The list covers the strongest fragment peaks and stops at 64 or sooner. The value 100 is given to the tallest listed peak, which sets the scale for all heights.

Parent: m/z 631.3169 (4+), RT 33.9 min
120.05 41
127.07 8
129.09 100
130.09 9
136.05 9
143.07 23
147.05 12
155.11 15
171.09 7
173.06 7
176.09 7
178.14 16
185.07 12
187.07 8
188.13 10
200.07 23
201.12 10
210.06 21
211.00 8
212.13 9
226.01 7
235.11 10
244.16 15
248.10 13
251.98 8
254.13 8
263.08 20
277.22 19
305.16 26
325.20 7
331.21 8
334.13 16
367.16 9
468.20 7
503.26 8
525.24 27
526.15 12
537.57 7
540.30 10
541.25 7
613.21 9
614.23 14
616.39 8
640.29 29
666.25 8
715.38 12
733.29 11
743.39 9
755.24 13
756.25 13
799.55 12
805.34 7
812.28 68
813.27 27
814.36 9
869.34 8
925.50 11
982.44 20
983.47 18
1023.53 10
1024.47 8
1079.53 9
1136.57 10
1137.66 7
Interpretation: FN[+0.9840]AKPGVIDSKGDIPGLGDDGYGTK
Confidence in the match: high
Competing matches: nothing close
Mods: deamidation on N2
Calculated monoisotopic mass: 2521.2336 Da
Share of listed intensity explained: 54%
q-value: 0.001
Protein match: Disks large homolog 2 (Dlg2, Q63622)
Residues: 615-639
Peak labels:
120.05 41 imm(F)
127.07 8 ?
129.09 100 y1-H2O
130.09 9 ?
136.05 9 imm(Y)
143.07 23 ?
147.05 12 y1
155.11 15 ?
171.09 7 ?
173.06 7 ?
176.09 7 ?
178.14 16 ?
185.07 12 ?
187.07 8 ?
188.13 10 ?
200.07 23 ?
201.12 10 ?
210.06 21 ?
211.00 8 ?
212.13 9 ?
226.01 7 ?
235.11 10 a2
244.16 15 ?
248.10 13 y2
251.98 8 ?
254.13 8 ?
263.08 20 b2
277.22 19 ?
305.16 26 y3
325.20 7 ?
331.21 8 ?
334.13 16 b3
367.16 9 ?
468.20 7 y4
503.26 8 ?
525.24 27 y5
526.15 12 y5 13C
537.57 7 ?
540.30 10 y11(2+)
541.25 7 ?
613.21 9 ?
614.23 14 ?
616.39 8 b6
640.29 29 y6
666.25 8 ?
715.38 12 b7
733.29 11 ?
743.39 9 ?
755.24 13 y7
756.25 13 ?
799.55 12 b16(2+)
805.34 7 ?
812.28 68 y8
813.27 27 y8 13C
814.36 9 ?
869.34 8 ?
925.50 11 y9 or b9-H2O
982.44 20 y10
983.47 18 ?
1023.53 10 ?
1024.47 8 ?
1079.53 9 y11
1136.57 10 ?
1137.66 7 ?

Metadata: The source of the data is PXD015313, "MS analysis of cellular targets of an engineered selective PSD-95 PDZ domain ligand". The analysed material came from Rattus norvegicus. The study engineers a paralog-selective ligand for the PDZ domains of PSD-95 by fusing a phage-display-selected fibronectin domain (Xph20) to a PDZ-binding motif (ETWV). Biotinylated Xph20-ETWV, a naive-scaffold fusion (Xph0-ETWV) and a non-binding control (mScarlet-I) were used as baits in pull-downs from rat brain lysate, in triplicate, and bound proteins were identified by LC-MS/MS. Sample details: strain: Sprague-Dawley; material: brain lysate pull-down; extract: streptavidin pull-down, in-gel tryptic digest. The enzyme used for digestion was trypsin. Fragmentation: HCD; instrument: Orbitrap Fusion Lumos. Fragment m/z values are accurate only to about 0.5.